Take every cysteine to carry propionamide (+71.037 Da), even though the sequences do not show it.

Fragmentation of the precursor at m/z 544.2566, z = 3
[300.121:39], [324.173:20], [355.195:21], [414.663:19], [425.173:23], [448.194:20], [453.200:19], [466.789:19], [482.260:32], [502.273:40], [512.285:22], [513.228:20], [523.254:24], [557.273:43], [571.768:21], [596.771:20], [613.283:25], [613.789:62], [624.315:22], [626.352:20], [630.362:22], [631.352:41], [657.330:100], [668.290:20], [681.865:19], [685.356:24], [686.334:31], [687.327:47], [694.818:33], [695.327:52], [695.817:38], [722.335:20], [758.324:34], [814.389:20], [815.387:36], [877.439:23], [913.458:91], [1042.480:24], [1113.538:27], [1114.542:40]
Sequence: GEMSLAEVQCHLDK - almost certain, 99%
Modified residues: only the fixed ones
Elemental formula: C67H111N19O24S2
Bonds covered: 6 of 13
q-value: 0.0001
Measured neutral mass: 1629.748 Da
Order taken from the database: G1-M3, S4-L5, A6-E7, H11-K14
Peak identities: y11^2+ = 657.330 | y7 = 913.458 | y9^2+ = 557.273 | y5 = 686.334 | y9 = 1113.538 | y4 = 512.285 | y6 = 814.389

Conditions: Organism: Homo sapiens. Experimental condition: material: cerebral cortex; clinical group: Alzheimer disease; extract: sarkosyl-insoluble fraction. Digestion was done with trypsin. Instrument = timsTOF Pro.